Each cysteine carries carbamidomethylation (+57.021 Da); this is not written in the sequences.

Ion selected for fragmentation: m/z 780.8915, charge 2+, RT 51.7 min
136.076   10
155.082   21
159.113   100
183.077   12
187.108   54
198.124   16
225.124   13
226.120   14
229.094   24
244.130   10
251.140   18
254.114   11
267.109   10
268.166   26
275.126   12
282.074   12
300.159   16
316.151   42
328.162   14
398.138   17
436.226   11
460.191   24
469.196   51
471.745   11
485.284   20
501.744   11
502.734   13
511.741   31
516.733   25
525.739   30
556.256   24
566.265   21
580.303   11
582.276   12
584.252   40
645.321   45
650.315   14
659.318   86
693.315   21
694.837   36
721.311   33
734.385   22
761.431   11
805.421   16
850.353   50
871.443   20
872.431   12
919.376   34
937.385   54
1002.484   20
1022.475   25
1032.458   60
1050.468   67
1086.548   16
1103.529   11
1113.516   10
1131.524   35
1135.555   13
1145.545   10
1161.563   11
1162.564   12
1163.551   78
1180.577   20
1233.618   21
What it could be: {"(carb)-NAVFGDSSALAPGGVR": "30%"}
Precursor neutral mass: 1559.768 Da
Peak labels: b2 (229.094); b3 (328.162); y5 (485.284); y12 (1086.548); y13 (1233.618)

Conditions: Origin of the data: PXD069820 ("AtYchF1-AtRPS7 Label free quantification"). Taxon: Arabidopsis thaliana. The sample: material: whole seedlings; time: 11 days old. Digested with trypsin. The instrument in this experiment was Orbitrap Fusion Lumos; ions were fragmented by HCD.